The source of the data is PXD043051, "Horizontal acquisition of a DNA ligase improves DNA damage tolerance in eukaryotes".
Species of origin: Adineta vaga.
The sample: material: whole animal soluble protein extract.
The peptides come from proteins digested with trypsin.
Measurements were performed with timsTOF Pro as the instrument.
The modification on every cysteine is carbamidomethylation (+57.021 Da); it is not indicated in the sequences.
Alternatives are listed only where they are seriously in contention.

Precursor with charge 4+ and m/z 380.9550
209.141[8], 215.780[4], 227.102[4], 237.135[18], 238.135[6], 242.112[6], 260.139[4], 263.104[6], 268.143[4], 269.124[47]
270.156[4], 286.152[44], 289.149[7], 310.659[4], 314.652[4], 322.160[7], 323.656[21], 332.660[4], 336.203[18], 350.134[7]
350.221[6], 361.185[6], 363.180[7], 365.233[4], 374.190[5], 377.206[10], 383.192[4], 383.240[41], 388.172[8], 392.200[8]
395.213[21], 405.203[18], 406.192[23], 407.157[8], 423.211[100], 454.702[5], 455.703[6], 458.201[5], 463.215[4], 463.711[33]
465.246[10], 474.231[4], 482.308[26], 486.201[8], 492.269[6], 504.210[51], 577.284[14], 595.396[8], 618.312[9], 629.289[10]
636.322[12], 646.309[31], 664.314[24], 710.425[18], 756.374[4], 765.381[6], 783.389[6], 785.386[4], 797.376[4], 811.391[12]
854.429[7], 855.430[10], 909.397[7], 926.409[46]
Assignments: 383.240 is y3 +HVK; 482.308 is y4 +V; 595.396 is y5 +I; 710.425 is y6 +D; 286.152 is b2 +ER; 423.211 is b3 +H; 577.284 is b5 +PG; 289.149 is b5^2; 664.314 is b6 +S; 332.660 is b6^2; 811.391 is b7 +F; 406.192 is b7^2; 926.409 is b8 +D; 463.711 is b8^2; 365.233 is y3-18; 492.269 is y9-18^2; 268.143 is b2-18; 269.124 is b2-17; 405.203 is b3-18; 646.309 is b6-18; 323.656 is b6-18^2; 909.397 is b8-17; 454.702 is b8-18^2; 395.213 is a3; 636.322 is a6; 783.389 is a7; 209.141 is internal VH-28; 237.135 is internal VH; 242.112 is internal PGS; 263.104 is internal FD; 336.203 is internal VHV; 350.134 is internal SFD; 350.221 is internal IVH; 407.157 is internal GSFD; 465.246 is internal DIVH; 504.210 is internal PGSFD; 238.135 is internal VH 13C
Match: ERHPGSFDIVHVK, 99%
Modified residues: none; Chemical formula: C68H105N21O19; Calculated monoisotopic mass: 1519.7896 Da; Mass error: +0.9 ppm; Intensity explained: 82%; Backbone bonds with an ion: 8 of 12; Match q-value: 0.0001; Measured neutral mass: 1519.791 Da; Stretches of unproven order: E1-R2, P4-G5, H11-K13